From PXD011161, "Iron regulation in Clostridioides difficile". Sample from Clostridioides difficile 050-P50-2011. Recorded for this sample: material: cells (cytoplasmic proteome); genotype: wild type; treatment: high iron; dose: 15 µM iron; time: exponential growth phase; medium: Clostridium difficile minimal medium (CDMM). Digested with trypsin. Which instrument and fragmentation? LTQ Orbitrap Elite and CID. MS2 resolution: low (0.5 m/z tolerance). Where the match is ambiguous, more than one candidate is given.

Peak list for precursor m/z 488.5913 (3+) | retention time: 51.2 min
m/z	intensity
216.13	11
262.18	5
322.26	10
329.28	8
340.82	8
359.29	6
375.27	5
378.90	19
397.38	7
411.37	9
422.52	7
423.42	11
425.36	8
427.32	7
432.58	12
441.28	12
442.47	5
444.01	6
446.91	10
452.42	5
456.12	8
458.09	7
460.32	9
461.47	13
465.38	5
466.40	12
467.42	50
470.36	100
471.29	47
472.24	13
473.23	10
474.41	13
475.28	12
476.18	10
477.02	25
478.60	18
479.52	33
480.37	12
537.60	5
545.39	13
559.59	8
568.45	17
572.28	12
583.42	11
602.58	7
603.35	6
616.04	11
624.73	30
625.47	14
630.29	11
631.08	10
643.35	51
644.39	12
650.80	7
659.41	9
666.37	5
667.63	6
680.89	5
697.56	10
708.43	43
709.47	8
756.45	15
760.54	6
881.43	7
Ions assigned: b2+ (216.13), b3+ (329.28), b7-H2O++ (375.27), b8++ (441.28), y4-H2O+ (452.42), b5-NH3+ (456.12), y4+ (470.36), y10++ (568.45), y5+ (583.42), y11++ (624.73), b12++ (659.41), y6+ (697.56), b8+ (881.43)
Peptide: TNLGSM[Oxidation]M[Oxidation]NIPILK
Match confidence: 99%
Mods: oxidation on M6 and oxidation on M7; Mass error: -0.2 ppm; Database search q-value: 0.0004; Measured neutral mass: 1462.752 Da; Order not fixed by the main ion series: T1-N2, G4-M7, P10-L12